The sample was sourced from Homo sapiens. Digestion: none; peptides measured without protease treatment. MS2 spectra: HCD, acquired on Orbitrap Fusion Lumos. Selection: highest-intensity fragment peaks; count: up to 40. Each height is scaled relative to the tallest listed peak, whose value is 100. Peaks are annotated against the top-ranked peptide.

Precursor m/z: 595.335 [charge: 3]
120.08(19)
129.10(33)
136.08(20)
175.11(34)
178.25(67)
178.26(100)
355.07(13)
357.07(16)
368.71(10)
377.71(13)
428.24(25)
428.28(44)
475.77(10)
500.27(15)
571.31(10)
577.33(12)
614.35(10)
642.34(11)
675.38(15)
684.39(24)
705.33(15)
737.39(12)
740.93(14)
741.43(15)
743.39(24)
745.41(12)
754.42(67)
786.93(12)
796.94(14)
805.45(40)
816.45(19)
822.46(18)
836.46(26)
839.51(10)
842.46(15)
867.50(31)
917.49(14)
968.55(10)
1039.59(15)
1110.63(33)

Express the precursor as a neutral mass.
Subtract 1.00728 from the m/z and multiply the result by 3: 1782.983 Da.

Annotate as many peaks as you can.
mz,ion
754.42,b6
805.45,b14^2
175.11,y2
1110.63,b10
867.50,b7
684.39,b12^2
816.45,y8
675.38,b12-H2O^2
741.43,b13^2+i
1039.59,b9
500.27,int KEIE
740.93,b13^2
917.49,y9
796.94,b14-NH3^2
377.71,b6^2
737.39,b6-NH3
745.41,y7
968.55,b8
368.71,b6-H2O^2
475.77,b8-H2O^2
839.51,a7

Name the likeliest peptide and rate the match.
QLRELNITAAKEIEVG
Confidence in the match: 0.99

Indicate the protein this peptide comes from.
Small ribosomal subunit protein eS7 (RPS7, P62081), residues 39 to 54.

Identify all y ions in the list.
y2, y7, y8 and y9.